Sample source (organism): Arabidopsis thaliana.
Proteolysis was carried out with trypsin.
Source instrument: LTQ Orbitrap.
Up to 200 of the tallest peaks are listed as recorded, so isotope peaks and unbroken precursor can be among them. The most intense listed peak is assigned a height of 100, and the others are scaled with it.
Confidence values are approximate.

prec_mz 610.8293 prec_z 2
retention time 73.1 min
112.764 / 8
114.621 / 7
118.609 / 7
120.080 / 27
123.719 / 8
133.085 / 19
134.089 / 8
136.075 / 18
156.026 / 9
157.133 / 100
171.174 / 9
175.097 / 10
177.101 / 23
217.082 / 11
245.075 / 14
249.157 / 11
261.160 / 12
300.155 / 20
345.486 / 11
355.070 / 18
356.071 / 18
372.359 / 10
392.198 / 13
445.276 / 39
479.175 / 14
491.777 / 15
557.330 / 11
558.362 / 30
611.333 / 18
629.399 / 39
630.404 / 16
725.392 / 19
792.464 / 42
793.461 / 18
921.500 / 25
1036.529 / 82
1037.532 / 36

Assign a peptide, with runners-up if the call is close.
  AIDEYAIGQLK [0.99]

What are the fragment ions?
136.075 [imm. Y], 157.133 [a2], 217.082 [int(DE-CO)], 245.075 [int(DE)], 300.155 [b3], 445.276 [y4], 479.175 [int(DEYA)], 558.362 [y5], 629.399 [y6], 630.404 [y6 iso1], 792.464 [y7], 793.461 [y7 iso1], 921.500 [y8], 1036.529 [y9], 1037.532 [y9 iso1]

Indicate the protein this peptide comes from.
Heat shock protein 90-2 (HSP90-2, P55737), residues 495 to 505 (shared; other genes: 11).

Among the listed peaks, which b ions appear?
b3.

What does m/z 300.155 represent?
Ion: b3. m/z: 300.155. Corresponds to the first 3 residues (AID), charge 1+.

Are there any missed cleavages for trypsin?
Zero.